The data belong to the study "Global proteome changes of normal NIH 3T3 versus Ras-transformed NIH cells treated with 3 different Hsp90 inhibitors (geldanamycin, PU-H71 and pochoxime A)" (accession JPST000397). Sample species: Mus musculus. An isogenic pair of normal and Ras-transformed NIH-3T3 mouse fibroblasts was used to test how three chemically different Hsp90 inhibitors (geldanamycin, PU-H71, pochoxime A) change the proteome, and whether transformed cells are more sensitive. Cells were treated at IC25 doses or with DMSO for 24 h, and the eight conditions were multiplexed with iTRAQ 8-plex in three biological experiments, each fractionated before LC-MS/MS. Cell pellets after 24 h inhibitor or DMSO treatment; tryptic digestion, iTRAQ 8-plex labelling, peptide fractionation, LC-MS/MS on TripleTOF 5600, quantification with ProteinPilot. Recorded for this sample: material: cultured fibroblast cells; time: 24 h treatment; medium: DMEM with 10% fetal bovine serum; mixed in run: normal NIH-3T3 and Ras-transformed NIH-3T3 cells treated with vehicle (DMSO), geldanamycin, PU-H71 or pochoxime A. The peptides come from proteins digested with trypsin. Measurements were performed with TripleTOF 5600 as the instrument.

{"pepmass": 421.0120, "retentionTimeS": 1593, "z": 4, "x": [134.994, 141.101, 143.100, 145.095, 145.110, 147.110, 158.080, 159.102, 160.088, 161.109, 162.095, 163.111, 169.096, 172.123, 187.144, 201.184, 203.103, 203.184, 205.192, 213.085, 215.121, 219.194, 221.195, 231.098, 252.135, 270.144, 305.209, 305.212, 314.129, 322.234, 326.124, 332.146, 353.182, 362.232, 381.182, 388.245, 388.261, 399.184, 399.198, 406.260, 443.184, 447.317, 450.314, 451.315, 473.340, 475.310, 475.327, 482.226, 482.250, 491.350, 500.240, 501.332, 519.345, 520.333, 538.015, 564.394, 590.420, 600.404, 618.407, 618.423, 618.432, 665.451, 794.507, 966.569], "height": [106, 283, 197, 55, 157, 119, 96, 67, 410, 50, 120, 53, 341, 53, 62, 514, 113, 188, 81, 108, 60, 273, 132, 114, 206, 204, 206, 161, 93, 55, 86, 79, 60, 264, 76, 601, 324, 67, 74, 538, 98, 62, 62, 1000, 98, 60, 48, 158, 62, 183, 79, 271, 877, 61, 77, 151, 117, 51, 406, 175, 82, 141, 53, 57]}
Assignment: (itraq8)-TLVPATETIK(itraq8)
Posterior probability: 0.99
Theoretical neutral mass: 1680.0283 Da
Precursor error: -5.6 ppm
Intensity explained: 40%
Bond coverage: 8 of 9
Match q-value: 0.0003
Protein match: Prosaposin (Psap, Q61207)
Taxon: Mus musculus
Neutral mass: 1680.019 Da
Residues the ladder does not order: A5-T6
Matched peaks: 451.32 y1 +K(itraq8) | 564.39 y2 +I | 665.45 y3 +T | 794.51 y4 +E | 966.57 y6 +AT | 406.26 b1 +(itraq8)-T | 519.35 b2 +L | 618.41 b3 +V | 501.33 b2-18 | 600.40 b3-18 | 491.35 a2 | 590.42 a3 | 252.14 internal PAT-18 | 270.14 internal PAT | 332.15 internal TET | 399.18 internal PATE | 305.21 whole tag